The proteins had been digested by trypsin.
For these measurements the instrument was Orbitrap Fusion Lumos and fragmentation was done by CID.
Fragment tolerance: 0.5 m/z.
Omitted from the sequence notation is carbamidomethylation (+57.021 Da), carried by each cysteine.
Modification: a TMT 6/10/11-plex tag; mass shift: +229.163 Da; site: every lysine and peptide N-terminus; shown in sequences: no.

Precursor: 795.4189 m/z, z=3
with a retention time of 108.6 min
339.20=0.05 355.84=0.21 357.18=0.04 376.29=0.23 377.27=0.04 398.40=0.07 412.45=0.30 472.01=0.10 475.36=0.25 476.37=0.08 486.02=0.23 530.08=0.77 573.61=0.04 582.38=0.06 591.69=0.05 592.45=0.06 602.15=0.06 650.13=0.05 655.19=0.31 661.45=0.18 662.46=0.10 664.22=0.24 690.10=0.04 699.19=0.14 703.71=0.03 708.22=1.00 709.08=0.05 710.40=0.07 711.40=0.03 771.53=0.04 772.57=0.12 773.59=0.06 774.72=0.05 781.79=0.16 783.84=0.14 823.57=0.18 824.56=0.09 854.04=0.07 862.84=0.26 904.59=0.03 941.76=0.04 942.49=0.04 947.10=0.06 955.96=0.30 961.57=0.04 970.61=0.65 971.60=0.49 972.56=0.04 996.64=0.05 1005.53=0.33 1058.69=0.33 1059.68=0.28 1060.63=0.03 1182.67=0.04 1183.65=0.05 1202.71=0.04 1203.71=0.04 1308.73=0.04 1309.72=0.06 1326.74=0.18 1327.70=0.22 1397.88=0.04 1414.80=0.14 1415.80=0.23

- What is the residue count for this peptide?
  Its length is 17 residues.

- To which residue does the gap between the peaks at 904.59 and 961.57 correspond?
  The residue matching the gap of 56.98 is glycine (G), residue mass 57.02.

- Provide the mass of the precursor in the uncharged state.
  2383.235 Da, which is the difference m/z − 1.00728 multiplied by 3.

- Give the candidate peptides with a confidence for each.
  #1 HSQQLFPDGSPGDQWVK, probability 0.99

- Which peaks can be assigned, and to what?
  {"y1": 376.29, "y2": 475.36, "y3": 661.45, "y5": 904.59, "y6": 961.57, "y7": 1058.69, "y7^2": 530.08, "y8^2": 573.61, "y9": 1202.71, "y9^2": 602.15, "y11": 1414.80, "y11^2": 708.22, "y12^2": 781.79, "b3": 582.38, "b4": 710.40, "b4^2": 355.84, "b5": 823.57, "b5^2": 412.45, "b6": 970.61, "b6^2": 486.02, "b8": 1182.67, "b10": 1326.74, "b10^2": 664.22, "b14^2": 862.84, "y4-H2O": 771.53, "b10-H2O": 1308.73, "b10-NH3": 1309.72, "b10-H2O^2": 655.19, "a1": 339.20, "y4-NH3 or y12-H2O^2": 772.57, "y1 iso1": 377.27, "y2 iso1": 476.37, "y3 iso1": 662.46, "b4 iso1": 711.40, "b5 iso1": 824.56, "b6 iso1": 971.60, "y7 iso1": 1059.68}